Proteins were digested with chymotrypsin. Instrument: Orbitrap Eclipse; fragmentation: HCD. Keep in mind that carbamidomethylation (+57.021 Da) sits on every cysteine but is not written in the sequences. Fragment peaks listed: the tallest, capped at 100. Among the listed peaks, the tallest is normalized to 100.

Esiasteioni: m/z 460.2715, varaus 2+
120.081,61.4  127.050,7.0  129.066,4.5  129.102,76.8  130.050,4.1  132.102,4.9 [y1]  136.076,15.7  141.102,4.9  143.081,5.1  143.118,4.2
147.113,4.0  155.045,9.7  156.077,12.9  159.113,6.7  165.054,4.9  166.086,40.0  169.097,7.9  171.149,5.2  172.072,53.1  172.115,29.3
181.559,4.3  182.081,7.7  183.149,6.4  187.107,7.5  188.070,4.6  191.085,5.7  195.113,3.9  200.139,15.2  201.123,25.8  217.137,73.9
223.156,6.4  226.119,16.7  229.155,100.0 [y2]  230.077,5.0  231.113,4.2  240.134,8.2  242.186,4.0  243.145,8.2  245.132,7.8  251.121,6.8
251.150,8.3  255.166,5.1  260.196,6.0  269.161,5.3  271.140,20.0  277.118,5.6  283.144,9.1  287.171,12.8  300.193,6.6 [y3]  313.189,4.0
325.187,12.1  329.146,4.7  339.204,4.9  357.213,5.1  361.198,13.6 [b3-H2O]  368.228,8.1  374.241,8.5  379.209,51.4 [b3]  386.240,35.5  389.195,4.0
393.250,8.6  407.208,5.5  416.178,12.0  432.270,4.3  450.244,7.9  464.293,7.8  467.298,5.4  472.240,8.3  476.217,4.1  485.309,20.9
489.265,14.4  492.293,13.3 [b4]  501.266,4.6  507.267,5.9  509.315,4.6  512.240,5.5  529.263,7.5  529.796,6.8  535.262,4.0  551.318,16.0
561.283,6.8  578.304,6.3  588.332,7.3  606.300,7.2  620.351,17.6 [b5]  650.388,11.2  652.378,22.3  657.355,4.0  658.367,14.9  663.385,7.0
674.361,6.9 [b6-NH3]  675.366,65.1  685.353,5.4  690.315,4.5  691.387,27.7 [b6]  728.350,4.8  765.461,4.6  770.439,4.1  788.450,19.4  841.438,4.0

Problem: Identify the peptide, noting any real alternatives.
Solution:
#1 LQHIQAPL: 98%

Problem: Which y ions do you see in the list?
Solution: y1, y2 and y3.

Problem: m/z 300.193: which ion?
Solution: Ion y3 is the peak at m/z 300.193: the last 3 residues (APL), charge 1+.

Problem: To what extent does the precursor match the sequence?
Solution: Calculated m/z 460.2716 implies an error of -0.3 ppm.

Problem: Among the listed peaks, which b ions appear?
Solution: b3, b4, b5 and b6.